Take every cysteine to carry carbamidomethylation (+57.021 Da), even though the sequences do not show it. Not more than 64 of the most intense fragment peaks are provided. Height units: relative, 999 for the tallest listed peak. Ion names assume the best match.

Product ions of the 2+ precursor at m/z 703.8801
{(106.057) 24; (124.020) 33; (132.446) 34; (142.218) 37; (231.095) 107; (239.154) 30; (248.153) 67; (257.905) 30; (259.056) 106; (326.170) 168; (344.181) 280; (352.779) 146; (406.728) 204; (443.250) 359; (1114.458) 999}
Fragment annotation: 231.095 -> b2, 344.181 -> b3, 443.250 -> b4, 326.170 -> b3-H2O
Putative IDs: {"[+27.9949]-TTLVNLFSNLEK": "40%"}
Observed mass: 1405.746 Da

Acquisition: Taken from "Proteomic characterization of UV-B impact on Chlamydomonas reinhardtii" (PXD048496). The sample was prepared from Chlamydomonas reinhardtii. Sample details: material: cells, membrane-enriched pellet; treatment: control (UV-B blocked); time: 16 h; medium: High Salt Medium. The peptides come from proteins digested with trypsin. The spectra were recorded on Q Exactive HF.